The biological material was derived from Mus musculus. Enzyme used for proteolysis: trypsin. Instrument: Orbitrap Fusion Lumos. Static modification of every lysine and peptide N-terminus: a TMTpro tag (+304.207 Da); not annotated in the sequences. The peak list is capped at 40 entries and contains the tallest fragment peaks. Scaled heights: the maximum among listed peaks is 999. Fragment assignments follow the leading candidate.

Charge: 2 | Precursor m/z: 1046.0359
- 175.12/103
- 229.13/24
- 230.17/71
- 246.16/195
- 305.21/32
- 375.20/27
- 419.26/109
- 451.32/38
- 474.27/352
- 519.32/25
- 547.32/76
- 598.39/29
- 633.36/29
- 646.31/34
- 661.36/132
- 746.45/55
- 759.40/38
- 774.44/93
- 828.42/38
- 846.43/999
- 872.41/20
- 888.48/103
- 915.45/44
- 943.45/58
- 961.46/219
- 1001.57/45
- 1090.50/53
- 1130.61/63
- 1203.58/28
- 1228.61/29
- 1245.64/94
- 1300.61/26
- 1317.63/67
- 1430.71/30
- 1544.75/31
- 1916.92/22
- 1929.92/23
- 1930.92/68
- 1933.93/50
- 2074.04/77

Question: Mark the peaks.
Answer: y8 (846.43), y4 (474.27), y9 (961.46), y2 (246.16), b3 (661.36), b1 (419.26), y1 (175.12), b5 (888.48), b8 (1245.64), b4 (774.44), b2 (547.32), y12 (1317.63), b7 (1130.61), y9-H2O (943.45), a4 (746.45), y10 (1090.50), b6 (1001.57), y7 (759.40), y8-H2O (828.42), y6 (646.31), cleaved tag (305.21), y14 (1544.75), y13 (1430.71), a3 (633.36), b8-NH3 (1228.61), y11 (1203.58), y3 (375.20), y12-NH3 (1300.61), a2 (519.32), y2-NH3 (229.13)

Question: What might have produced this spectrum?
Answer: NQNINLEN[+0.9840]SLGDVEAR
Confidence: almost certain

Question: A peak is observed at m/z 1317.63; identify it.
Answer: The annotation at m/z 1317.63 is y12, which stands for the last 12 residues (NLENSLGDVEAR), charge 1+.

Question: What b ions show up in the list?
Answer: b1, b2, b3, b4, b5, b6, b7 and b8.